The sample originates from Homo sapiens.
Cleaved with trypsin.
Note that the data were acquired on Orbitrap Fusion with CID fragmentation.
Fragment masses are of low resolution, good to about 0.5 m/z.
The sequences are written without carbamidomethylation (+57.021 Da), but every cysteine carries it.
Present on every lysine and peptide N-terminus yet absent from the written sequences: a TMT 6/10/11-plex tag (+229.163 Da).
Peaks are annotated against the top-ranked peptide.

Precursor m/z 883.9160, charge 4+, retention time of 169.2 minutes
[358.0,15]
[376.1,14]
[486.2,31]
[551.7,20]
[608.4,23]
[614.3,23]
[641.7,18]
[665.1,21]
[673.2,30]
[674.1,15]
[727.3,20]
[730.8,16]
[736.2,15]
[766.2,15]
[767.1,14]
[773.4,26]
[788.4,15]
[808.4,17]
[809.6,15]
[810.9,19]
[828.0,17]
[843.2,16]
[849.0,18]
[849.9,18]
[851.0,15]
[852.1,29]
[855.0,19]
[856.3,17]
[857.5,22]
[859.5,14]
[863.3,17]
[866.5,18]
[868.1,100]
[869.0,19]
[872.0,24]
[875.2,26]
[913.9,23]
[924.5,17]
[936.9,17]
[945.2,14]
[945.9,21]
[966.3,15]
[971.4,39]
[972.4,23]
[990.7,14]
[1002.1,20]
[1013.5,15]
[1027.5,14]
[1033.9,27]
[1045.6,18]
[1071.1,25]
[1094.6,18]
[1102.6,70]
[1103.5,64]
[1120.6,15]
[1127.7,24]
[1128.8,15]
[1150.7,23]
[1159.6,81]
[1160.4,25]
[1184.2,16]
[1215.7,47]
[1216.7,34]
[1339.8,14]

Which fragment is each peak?
y10(2+) 673.2; y11(2+) +D 730.8; y12(2+) +D 788.4; y14(2+) +QW 945.9; y15(2+) +L 1002.1; y16(2+) +S 1045.6; y18(2+) +ID 1159.6; b2 +QQ 486.2; b3 +Q 614.3; b4 +L 727.3; b5 +E 856.3; b6 +D 971.4; b8 +MI 1215.7; b7 or y17(2+) 1102.6; b6 iso1 972.4; b8 iso1 1216.7

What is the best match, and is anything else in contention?
QQQLEDMIIDSLQWDDHREETEELM[+15.9949]R
Reliability: 99%

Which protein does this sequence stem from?
Utrophin (UTRN, P46939), residues 2328 to 2353.

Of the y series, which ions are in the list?
y10, y11, y12, y14, y15, y16 and y18.

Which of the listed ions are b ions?
b2, b3, b4, b5, b6 and b8.

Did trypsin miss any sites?
The peptide has 1, after R18.